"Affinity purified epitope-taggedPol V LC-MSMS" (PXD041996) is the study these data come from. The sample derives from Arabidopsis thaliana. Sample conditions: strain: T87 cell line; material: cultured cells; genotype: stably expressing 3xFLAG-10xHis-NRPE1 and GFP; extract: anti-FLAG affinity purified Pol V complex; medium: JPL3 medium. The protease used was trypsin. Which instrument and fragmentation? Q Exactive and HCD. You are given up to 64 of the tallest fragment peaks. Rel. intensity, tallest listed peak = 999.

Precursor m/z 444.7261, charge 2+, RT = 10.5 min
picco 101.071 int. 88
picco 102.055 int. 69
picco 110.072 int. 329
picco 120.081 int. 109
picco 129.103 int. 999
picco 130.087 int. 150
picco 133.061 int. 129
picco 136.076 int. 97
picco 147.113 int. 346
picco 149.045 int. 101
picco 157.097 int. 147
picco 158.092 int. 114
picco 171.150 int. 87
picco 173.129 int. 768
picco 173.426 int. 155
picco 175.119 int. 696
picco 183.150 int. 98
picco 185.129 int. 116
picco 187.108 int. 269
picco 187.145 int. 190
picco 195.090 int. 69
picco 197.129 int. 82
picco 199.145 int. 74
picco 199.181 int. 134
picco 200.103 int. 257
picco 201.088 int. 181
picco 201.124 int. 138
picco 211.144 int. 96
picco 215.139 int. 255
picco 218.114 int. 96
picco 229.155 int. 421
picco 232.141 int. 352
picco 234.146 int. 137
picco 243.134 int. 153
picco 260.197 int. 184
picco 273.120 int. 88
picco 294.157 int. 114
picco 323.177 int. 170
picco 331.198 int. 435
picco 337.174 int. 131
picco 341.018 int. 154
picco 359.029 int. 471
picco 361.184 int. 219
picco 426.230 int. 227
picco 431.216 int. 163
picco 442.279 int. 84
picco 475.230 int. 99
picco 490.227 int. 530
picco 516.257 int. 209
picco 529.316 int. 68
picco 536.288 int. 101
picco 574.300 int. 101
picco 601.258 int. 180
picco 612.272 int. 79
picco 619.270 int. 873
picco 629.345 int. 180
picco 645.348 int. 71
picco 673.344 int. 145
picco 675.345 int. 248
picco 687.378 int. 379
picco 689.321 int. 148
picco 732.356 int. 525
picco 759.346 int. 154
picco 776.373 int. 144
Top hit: GVIEEADR (almost certain, 99%)
Molecular formula: C36H61N11O15 | Theoretical neutral mass: 887.4349 Da | Error: +3.1 ppm | Backbone bonds with an ion: 5 of 7 | Neutral mass: 887.438 Da
Assignments: 129.103 is a2+, 619.270 is y5+, 175.119 is y1+, 490.227 is y4+, 732.356 is y6+, 361.184 is y3+, 601.258 is y5-H2O+, 157.097 is b2+, 158.092 is y1-NH3+, 273.120 is y2-NH3+, 102.055 is Imm-E